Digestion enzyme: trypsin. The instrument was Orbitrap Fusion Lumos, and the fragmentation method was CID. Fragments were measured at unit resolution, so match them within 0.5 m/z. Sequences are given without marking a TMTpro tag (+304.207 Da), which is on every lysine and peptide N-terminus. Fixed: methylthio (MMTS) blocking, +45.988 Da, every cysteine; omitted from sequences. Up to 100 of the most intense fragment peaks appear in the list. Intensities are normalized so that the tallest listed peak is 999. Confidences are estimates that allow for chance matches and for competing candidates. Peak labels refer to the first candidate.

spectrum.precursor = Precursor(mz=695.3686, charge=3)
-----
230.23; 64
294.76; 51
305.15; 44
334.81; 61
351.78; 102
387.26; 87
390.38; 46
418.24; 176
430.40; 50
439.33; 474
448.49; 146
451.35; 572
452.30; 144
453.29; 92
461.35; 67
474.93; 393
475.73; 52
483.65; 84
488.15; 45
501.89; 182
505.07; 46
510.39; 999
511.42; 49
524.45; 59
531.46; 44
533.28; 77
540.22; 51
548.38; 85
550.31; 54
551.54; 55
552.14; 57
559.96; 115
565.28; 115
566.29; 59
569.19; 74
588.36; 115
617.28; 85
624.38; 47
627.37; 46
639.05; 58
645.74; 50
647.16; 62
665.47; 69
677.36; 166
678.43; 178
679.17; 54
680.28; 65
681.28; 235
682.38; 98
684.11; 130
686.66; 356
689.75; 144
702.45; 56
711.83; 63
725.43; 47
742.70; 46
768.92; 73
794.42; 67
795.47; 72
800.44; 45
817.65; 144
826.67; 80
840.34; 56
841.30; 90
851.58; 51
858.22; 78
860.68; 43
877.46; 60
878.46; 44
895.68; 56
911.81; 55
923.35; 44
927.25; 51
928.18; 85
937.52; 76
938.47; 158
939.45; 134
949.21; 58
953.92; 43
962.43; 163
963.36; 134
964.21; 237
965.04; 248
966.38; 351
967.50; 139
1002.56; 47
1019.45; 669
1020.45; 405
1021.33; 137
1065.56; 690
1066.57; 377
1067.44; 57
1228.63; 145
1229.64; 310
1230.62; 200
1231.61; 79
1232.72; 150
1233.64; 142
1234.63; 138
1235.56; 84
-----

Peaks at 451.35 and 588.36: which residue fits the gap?
A gap of 137.01 fits histidine (H), residue mass 137.06.

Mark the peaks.
y1 at 451.35 | y2 at 588.36 | y3^2+ at 351.78 | y4^2+ at 387.26 | y6 at 1019.45 | y6^2+ at 510.39 | y7^2+ at 559.96 | y9^2+ at 645.74 | b3 at 681.28 | b4 at 794.42 | b6 at 966.38 | b6^2+ at 483.65 | b7 at 1065.56 | b7^2+ at 533.28 | b12^2+ at 817.65 | b5-H2O at 877.46 | b6-H2O^2+ at 474.93 | y1 iso1 at 452.30 | b3 iso1 at 682.38 | b6 iso1 at 967.50 | y6 iso1 at 1020.45 | b7 iso1 at 1066.57

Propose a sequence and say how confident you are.
NFDLTAVPCANHK
ID confidence: confident, 99%

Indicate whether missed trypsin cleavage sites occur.
Count: 0.

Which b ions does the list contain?
b3, b4, b6, b7 and b12.

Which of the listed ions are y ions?
y1, y2, y3, y4, y6, y7 and y9.

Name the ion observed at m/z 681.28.
The identity of the m/z 681.28 peak is b3: the first 3 residues (NFD), charge 1+.